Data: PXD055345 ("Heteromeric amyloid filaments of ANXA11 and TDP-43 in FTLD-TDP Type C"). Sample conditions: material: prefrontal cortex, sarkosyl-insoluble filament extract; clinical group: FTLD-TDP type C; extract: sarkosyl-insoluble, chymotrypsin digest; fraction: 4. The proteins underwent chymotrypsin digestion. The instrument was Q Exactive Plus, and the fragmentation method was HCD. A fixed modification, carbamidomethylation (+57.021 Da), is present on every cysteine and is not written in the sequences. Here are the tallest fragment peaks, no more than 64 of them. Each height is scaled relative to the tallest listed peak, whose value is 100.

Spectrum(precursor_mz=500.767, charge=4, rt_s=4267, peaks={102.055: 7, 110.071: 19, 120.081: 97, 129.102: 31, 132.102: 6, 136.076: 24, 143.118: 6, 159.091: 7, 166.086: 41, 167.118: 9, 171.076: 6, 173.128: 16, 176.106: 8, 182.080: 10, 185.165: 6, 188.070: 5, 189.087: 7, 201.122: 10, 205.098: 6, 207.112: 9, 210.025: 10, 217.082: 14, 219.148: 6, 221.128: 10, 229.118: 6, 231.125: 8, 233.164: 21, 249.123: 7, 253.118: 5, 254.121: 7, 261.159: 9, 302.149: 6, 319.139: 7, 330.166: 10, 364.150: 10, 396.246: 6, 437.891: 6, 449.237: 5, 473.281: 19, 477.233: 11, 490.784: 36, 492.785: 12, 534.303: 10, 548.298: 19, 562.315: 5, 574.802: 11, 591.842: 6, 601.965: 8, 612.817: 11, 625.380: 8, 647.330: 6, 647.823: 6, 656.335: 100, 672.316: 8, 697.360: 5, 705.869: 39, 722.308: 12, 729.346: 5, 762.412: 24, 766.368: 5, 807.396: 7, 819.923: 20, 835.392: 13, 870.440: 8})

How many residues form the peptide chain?
17 residues.

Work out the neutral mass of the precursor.
Take the m/z, subtract 1.00728, multiply what remains by 4, and you get 1999.039 Da.

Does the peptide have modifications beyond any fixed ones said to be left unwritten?
No, none to report.

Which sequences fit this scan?
IFTDLVSEDTRKGTVRY
Certainty: 99%

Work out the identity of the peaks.
656.335 y11(2+), 120.081 imm. F, 705.869 y12(2+), 490.784 y8(2+), 136.076 imm. Y, 762.412 y13(2+), 233.164 a2, 819.923 y14(2+), 548.298 y9(2+), 173.128 int TV-CO, 217.082 int TD, 612.817 y10(2+), 477.233 b4, 330.166 int TDL, 364.150 int FTD, 221.128 int FT-CO, 201.122 int TV, 182.080 y1, 261.159 b2, 870.440 y15(2+), 189.087 int TD-CO, 102.055 imm. E, 249.123 int FT, 437.891 y11(3+), 647.823 y11-NH3(2+), 647.330 y11-H2O(2+), 229.118 int DL, 697.360 y12-NH3(2+), 449.237 a4